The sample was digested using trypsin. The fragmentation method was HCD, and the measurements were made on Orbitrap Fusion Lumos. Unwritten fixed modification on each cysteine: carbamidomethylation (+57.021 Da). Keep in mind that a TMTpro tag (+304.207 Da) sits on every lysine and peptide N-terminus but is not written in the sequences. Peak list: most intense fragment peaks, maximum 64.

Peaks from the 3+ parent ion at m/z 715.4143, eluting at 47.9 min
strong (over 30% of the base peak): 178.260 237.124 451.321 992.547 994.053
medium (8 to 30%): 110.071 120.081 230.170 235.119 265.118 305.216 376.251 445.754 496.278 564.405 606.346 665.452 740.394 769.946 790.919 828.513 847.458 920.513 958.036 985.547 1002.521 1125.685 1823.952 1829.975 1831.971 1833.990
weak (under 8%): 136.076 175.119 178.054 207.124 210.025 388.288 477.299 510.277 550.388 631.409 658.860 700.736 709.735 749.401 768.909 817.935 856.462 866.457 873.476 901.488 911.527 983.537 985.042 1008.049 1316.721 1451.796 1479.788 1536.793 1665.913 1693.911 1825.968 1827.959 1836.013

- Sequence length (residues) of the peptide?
  The peptide has 13 residues.

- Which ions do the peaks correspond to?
  451.32 y1
564.41 y2
665.45 y3
828.51 y4
1125.69 y7
769.95 y10^2+
376.25 b1
477.30 b2
606.35 b3
445.75 b5^2+
510.28 b6^2+
1316.72 b9
658.86 b9^2+
1479.79 b10
740.39 b10^2+
790.92 b11^2+
1693.91 b12
847.46 b12^2+
873.48 b5-NH3
1002.52 b6-NH3
1665.91 a12
709.74 parent-NH3^3+
136.08 Y immonium
305.22 intact tag

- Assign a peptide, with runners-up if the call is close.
  ATEQREPSLYTIK 99%

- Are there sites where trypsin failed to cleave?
  1 missed: after R5.

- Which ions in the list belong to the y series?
  y1, y2, y3, y4, y7 and y10.

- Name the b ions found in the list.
  b1, b2, b3, b5, b6, b9, b10, b11 and b12.